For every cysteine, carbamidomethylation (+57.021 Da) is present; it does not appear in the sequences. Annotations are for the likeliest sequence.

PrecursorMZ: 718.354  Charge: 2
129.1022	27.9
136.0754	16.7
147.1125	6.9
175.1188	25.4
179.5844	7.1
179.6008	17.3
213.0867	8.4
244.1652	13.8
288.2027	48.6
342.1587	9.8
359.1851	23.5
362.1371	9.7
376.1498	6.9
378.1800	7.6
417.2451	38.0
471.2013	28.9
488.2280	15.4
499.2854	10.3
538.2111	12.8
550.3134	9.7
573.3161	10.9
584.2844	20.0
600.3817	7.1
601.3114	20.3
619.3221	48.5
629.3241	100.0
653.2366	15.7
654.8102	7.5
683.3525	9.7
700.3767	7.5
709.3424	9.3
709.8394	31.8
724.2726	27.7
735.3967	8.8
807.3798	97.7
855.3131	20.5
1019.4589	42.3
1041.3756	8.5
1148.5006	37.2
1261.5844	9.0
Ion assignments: 175.12 y1 +R, 288.20 y2 +L, 417.25 y3 +E, 629.32 y5 +PD, 807.38 b6, 1019.46 b8 +PD, 1148.50 b9 +E, 1261.58 b10 +L, 709.34 prec-H2O 2+, 709.84 prec-NH3 2+, 213.09 int DP
Assignment: KFMERDPDELR [0.90]
Mods: none
Chemical formula: C61H98N18O20S
Calculated monoisotopic mass: 1434.6925 Da
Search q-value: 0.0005
Protein: Ubiquitin carboxyl-terminal hydrolase isozyme L3 (UCHL3, P15374)
Observed mass: 1434.693 Da
Order taken from the database: K1-D6, P7-D8

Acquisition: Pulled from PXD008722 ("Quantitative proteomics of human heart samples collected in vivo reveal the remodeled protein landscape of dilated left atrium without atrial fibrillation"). Species: Homo sapiens. Conditions of this sample: material: right atrium biopsy; clinical group: mitral valve regurgitation; fraction: 6. The digest was prepared with trypsin. Fragment spectra were generated by HCD and measured on Q Exactive.